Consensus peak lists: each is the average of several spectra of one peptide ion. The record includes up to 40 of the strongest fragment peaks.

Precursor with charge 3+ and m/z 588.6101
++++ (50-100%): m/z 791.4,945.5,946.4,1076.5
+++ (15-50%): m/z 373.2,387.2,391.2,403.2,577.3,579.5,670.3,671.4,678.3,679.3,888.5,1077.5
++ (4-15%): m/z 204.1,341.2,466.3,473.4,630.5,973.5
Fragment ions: 373.2 b(4), 391.2 y(3), 473.4 y(8)²⁺, 577.3 y(4), 579.5 y(10)-H2O²⁺, 670.3 b(7)-H2O, 671.4 b(7)-H2O+i, 678.3 y(5), 791.4 y(6), 888.5 y(7), 945.5 y(8), 946.4 y(8)+i, 973.5 b(10), 1076.5 y(9), 1077.5 y(9)+i
Peptide: AN(+0.98)SVDTVMGPLTWDEK
Est. probability: 99%
Modifications: deamidation on N2; Calculated mass: 1762.8084 Da; Share of listed intensity explained: 82%; Protein: Leu/Ile/Val-binding protein (livJ, P0AD96); Location: 329-344; Residues the ladder does not order: A1-V4, D5-V7, D14-K16

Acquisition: Sampled organism(s): Escherichia coli. Tandem mass spectra were obtained by HCD. Fragment masses are of low resolution, good to about 0.5 m/z.